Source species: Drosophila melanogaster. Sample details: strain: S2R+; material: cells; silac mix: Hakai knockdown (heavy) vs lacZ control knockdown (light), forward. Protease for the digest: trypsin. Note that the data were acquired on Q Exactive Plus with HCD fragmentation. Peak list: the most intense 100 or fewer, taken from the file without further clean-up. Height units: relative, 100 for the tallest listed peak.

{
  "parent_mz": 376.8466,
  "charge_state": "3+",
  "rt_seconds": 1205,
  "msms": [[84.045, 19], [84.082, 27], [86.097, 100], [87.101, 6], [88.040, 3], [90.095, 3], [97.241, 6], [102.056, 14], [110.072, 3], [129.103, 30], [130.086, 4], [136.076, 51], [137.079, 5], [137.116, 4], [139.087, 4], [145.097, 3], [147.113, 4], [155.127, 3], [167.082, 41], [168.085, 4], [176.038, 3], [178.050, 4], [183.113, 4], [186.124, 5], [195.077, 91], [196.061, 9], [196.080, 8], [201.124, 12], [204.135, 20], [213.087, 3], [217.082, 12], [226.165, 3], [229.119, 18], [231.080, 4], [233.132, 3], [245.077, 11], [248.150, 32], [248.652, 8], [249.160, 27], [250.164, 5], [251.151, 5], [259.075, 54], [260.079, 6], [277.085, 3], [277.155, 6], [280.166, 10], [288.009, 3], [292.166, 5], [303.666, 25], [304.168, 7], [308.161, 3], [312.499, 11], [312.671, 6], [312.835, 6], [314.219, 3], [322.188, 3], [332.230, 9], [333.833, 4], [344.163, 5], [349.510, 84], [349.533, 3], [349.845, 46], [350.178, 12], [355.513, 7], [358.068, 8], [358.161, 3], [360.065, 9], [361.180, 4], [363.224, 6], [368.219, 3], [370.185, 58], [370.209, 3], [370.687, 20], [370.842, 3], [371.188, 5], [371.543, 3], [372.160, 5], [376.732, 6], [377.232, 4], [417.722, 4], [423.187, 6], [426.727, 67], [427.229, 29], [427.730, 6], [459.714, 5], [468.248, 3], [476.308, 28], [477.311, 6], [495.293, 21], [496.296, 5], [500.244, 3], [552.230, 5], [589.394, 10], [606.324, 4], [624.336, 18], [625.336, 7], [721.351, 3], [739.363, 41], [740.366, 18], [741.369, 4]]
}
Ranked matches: {"EM(ox)IDEYKGK": "99%"}
Modifications: oxidation on M2 | Molecular formula: C48H77N11O18S | Intensity explained: 61% | Bond coverage: 8 of 8 | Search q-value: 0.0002 | Observed mass: 1127.518 Da
Ions assigned: 84.045 immonium E-H2O, 84.082 immonium K-NH3, 86.097 immonium L/I, 87.101 immonium L/I iso1, 88.040 immonium D, 102.056 a1, 129.103 y1-H2O, 130.086 y1-NH3, 136.076 immonium Y, 137.079 immonium Y iso1, 147.113 y1, 186.124 y2-H2O, 201.124 internal-ID-CO, 204.135 y2, 213.087 b2-CH4SO, 217.082 internal-DE-CO, 229.119 internal-ID, 245.077 internal-DE, 248.150 y4^2, 248.652 y4^2 iso1, 259.075 b2-H2O, 260.079 b2-H2O iso1, 277.085 b2, 292.166 internal-YK, 303.666 y5-H2O^2, 304.168 y5-H2O^2 iso1, 312.671 y5^2, 314.219 y3-H2O, 332.230 y3, 333.833 y8^3, 355.513 precursor-CH4SO^3, 358.161 internal-IDE, 361.180 y6-H2O^2, 370.185 y6^2, 370.687 y6^2 iso1, 370.842 precursor-H2O^3, 371.188 y6^2 iso2, 372.160 b3-H2O, 417.722 y7-H2O^2, 426.727 y7^2, 427.229 y7^2 iso1, 427.730 y7^2 iso2, 468.248 y8-CH4SO^2, 495.293 y4, 496.296 y4 iso1, 500.244 y8^2, 606.324 y5-H2O, 624.336 y5, 625.336 y5 iso1, 721.351 y6-H2O, 739.363 y6, 740.366 y6 iso1, 741.369 y6 iso2